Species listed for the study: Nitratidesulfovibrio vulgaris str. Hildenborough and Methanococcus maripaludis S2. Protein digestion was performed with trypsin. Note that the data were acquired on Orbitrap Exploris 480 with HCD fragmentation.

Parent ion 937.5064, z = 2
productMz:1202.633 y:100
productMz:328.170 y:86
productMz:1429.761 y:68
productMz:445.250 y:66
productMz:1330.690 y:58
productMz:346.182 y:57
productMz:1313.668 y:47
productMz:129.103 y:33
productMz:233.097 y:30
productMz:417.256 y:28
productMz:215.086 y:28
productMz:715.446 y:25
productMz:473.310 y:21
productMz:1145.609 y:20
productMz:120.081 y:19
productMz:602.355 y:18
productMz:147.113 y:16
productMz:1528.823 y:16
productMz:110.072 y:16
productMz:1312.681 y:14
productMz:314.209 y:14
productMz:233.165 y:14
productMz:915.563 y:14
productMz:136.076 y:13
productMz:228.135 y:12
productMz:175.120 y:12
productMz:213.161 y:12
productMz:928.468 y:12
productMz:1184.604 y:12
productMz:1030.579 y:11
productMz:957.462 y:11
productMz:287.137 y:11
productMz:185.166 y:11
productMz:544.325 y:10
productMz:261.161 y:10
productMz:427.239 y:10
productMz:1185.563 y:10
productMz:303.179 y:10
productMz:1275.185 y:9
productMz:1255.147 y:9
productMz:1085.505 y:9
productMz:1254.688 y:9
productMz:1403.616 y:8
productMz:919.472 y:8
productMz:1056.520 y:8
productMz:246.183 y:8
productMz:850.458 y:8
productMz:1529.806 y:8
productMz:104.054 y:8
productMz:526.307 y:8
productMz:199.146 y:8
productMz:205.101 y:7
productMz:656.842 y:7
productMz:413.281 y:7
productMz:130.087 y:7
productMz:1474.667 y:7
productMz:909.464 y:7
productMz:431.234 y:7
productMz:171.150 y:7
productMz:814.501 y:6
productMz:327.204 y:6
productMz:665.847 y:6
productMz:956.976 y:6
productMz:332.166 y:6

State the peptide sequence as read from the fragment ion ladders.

From precursor m/z 937.5064 and charge 2+, the neutral mass comes to 1872.998 Da.

y ions: C-terminus first, starting mass water plus a proton (19.018):
y1 147.113: +128.095 = K
y2 246.183: +99.070 = V
y4 473.310: +227.127 = maybe A + R, or L/I + N, or Q + V; order not shown
y5 602.355: +129.045 = E
y6 715.446: +113.091 = L/I
y7 814.501: +99.055 = V
y8 915.563: +101.062 = T
y9 1030.579: +115.016 = D
y10 1145.609: +115.030 = D
y11 1202.633: +57.024 = G
y12 1330.690: +128.057 = Q
y13 1429.761: +99.071 = V
y14 1528.823: +99.062 = V
From the final y ion to the full peptide (MH+): 345.18 = a gap, left open

b ladder as read from the N-terminus, with a proton (1.007) as the base:
b2 233.097: +232.090 = maybe M + T; order not shown
b3 346.182: +113.085 = L/I
b4 445.250: +99.068 = V
b5 544.325: +99.075 = V

Sequence with mass gaps: <232.090>LVVQGDDTVLE<227.127>VK. Leu and Ile weigh the same, so both are written L.

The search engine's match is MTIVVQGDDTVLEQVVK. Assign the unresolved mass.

232.090: MT, 232.088 by calculation
227.127: QV, 227.127 by calculation
Total: 1872.987 Da calculated, 1872.998 Da from the precursor.

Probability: 0.99
Ion assignments: Imm-M at 104.05 | y1-H2O at 129.10 | y1-NH3 at 130.09 | y1 at 147.11 | internal VV-CO at 171.15 | internal IV-CO at 185.17 | internal VV at 199.15 | a2 at 205.10 | internal IV at 213.16 | b2-H2O at 215.09 | internal VQ at 228.14 | b2 at 233.10 | y2 at 246.18 | internal TIV at 314.21 | internal VVQ at 327.20 | b3-H2O at 328.17 | b3 at 346.18 | internal TIVV at 413.28 | a4 at 417.26 | b4-H2O at 427.24 | b4 at 445.25 | y4 at 473.31 | b5-H2O at 526.31 | b5 at 544.33 | y5 at 602.36 | y12-H2O++ at 656.84 | y12++ at 665.85 | y6 at 715.45 | y7 at 814.50 | y8 at 915.56 | y9 at 1030.58 | y10 at 1145.61 | y11 at 1202.63 | y12-H2O at 1312.68 | y12-NH3 at 1313.67 | y12 at 1330.69 | y13 at 1429.76 | y14 at 1528.82